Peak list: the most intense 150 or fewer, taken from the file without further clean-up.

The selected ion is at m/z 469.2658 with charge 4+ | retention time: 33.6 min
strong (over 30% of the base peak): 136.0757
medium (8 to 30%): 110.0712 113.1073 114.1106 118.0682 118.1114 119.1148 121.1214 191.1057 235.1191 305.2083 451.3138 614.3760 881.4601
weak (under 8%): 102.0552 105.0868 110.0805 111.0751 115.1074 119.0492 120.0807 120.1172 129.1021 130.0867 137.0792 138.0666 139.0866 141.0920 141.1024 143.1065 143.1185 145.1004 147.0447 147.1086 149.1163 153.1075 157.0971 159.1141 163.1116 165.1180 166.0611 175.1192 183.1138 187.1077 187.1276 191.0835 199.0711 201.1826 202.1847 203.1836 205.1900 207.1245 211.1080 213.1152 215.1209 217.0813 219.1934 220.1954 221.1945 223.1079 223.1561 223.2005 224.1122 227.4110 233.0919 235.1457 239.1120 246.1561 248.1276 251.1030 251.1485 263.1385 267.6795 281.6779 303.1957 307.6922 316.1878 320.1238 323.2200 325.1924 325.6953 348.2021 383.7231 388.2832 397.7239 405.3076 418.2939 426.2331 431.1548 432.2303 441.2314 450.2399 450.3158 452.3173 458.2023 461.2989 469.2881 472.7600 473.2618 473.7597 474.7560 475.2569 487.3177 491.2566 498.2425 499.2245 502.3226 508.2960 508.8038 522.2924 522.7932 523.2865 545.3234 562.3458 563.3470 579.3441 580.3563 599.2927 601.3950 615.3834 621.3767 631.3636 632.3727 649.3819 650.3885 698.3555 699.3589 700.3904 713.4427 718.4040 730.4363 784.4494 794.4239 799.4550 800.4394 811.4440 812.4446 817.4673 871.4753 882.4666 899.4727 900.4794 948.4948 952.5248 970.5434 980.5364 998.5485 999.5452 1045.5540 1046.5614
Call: K(+304.21)ESYSVYVYK(+304.21) - moderate, 80%; alternatively (+304.21)-KESYSVYVYK(+304.21) - very weak, 5%
Too few site-determining ions to place the modification firmly.
Peak annotations (best match): 451.3138: y1; 614.3760: y2; 307.6922: y2++; 713.4427: y3; 562.3458: b2; 281.6779: b2++; 649.3819: b3; 325.1924: b3++; 899.4727: b5; 450.2399: b5++; 998.5485: b6; 523.2865: y6-NH3++; 545.3234: b2-NH3; 631.3636: b3-H2O; 316.1878: b3-H2O++; 794.4239: b4-H2O; 397.7239: b4-H2O++; 881.4601: b5-H2O; 441.2314: b5-H2O++; 980.5364: b6-H2O; 491.2566: b6-NH3++; 405.3076: a1; 621.3767: a3; 871.4753: a5; 970.5434: a6; 187.1077: int(SV); 199.0711: int(ES-H2O); 217.0813: int(ES); 223.1079: int(SY-CO); 233.0919: int(SY-H2O); 251.1030: int(SY); 263.1385: int(VY); 102.0552: E immonium; 136.0757: Y immonium; 305.2083: tag ion; 113.1073: reporter; 114.1106: reporter; 115.1074: reporter; 118.1114: reporter; 119.1148: reporter; 120.1172: reporter; 121.1214: reporter; 137.0792: Y immonium isotope; 224.1122: int(SY-CO) isotope; 325.6953: b3++ isotope; 452.3173: y1 isotope; 563.3470: b2 isotope; 615.3834: y2 isotope; 632.3727: b3-H2O isotope; 650.3885: b3 isotope; 882.4666: b5-H2O isotope; 900.4794: b5 isotope; 999.5452: b6 isotope

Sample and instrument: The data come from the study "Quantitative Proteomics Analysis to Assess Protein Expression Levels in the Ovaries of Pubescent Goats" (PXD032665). Sample: Capra hircus. Experimental condition: strain: Anhui white goat; material: ovary; itraq mix: prepubertal and pubertal ovaries. Protease for the digest: trypsin. The experiment used Q Exactive HF as its mass spectrometer.